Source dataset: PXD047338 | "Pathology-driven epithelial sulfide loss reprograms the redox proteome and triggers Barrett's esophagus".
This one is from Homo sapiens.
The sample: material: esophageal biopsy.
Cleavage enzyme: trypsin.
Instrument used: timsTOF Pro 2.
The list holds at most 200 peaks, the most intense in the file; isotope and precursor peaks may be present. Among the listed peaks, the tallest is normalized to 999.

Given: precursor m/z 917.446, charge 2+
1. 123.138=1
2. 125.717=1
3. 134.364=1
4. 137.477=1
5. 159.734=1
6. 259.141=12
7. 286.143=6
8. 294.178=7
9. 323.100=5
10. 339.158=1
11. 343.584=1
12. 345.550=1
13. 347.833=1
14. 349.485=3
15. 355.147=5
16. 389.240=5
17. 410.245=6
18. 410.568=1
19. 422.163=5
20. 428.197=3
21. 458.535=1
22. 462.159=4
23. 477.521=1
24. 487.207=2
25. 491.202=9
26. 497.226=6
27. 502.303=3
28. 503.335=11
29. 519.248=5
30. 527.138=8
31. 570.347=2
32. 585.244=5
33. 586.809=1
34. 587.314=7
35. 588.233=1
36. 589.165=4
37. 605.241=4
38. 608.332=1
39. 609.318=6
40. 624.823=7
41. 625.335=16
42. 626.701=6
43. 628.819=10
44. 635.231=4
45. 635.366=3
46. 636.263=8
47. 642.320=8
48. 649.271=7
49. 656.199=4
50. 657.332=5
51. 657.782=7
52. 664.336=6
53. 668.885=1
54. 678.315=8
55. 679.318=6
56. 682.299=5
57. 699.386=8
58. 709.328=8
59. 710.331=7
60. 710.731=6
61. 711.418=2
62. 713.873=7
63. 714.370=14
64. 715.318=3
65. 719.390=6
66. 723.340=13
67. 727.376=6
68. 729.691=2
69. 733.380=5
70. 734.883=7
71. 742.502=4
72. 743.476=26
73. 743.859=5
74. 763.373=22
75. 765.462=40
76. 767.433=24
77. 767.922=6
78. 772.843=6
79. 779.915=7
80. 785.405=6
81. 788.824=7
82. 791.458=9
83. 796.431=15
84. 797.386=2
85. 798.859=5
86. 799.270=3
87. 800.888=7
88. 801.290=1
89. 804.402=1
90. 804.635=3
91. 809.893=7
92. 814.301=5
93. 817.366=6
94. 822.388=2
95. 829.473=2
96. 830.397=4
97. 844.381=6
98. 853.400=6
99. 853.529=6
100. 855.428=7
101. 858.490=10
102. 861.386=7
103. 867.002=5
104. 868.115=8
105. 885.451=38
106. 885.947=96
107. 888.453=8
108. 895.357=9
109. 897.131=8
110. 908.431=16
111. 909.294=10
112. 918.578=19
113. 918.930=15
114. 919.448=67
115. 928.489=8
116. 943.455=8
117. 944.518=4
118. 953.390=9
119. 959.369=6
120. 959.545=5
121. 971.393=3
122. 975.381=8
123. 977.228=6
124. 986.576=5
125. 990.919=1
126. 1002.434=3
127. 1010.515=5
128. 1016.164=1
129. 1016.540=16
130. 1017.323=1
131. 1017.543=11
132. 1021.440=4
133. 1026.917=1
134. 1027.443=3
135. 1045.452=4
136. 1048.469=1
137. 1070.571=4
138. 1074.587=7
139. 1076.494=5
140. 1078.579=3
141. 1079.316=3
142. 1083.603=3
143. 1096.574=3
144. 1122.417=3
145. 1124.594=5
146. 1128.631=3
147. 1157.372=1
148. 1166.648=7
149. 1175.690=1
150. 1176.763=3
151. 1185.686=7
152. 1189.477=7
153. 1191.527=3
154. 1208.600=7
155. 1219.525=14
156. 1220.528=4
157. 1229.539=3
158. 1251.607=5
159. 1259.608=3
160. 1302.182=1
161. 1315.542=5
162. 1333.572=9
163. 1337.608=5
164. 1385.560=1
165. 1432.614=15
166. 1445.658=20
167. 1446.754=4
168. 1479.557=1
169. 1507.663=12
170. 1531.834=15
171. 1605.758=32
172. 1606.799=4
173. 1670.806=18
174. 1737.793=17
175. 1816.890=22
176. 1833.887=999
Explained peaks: 389.240 y3, 657.782 b11-H2O²⁺, 723.340 b12²⁺, 743.476 y6, 844.381 b14²⁺, 858.490 y7, 885.451 p-CH4SO²⁺, 908.431 p-H2O²⁺, 959.369 b8-NH3, 986.576 y8, 1083.603 y9-NH3, 1315.542 b11-NH3, 1445.658 b12, 1605.758 y13, 1833.887 p
ID: VENEDM(ox)NKDQILLEK 60%
Measured neutral mass: 1832.877 Da